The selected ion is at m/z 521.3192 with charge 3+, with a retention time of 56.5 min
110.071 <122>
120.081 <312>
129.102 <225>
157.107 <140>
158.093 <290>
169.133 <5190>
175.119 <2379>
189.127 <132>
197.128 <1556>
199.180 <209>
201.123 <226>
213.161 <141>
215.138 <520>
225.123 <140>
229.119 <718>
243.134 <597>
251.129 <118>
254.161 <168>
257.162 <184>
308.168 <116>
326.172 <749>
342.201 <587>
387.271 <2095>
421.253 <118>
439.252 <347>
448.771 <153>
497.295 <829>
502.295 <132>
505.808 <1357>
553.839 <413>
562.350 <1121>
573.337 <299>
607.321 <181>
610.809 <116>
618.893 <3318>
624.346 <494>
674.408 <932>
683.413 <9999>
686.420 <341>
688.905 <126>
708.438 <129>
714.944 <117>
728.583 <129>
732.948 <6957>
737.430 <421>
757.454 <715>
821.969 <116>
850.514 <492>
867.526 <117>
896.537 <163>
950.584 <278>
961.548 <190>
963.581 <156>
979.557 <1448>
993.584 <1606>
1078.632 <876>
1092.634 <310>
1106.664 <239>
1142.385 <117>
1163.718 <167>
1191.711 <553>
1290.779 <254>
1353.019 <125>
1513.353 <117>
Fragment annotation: y1 = 175.12 | y3 = 387.27 | y4 = 502.30 | y5 = 573.34 | y6 = 686.42 | y7 = 757.45 | y9(2+) = 505.81 | y10(2+) = 562.35 | y11(2+) = 618.89 | y12(2+) = 683.41 | y13(2+) = 732.95 | b2 = 197.13 | b3 = 326.17 | b4 = 439.25 | y1-H2O = 157.11 | y1-NH3 = 158.09 | y2-NH3 = 257.16 | y8-NH3 = 896.54 | y8-NH3(2+) = 448.77 | y9-NH3 = 993.58 | y9-NH3(2+) = 497.30 | y10-NH3 = 1106.66 | y10-NH3(2+) = 553.84 | y12-H2O(2+) = 674.41 | a2 = 169.13 | VE-CO internal = 201.12 | LV internal = 213.16 | EL-CO internal = 215.14 | EL-H2O internal = 225.12 | VE internal = 229.12 | EL internal = 243.13 | PR internal = 254.16 | VEL internal = 342.20 | PRALAD internal = 624.35
Candidate peptides: {"PVELLPRALADLVR": "confident"}
Formula: C71H124N20O19; Theoretical neutral mass: 1560.9352 Da; Neutral mass: 1560.936 Da

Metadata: Which fragmentation method? HCD. Origin: chemical peptide synthesis.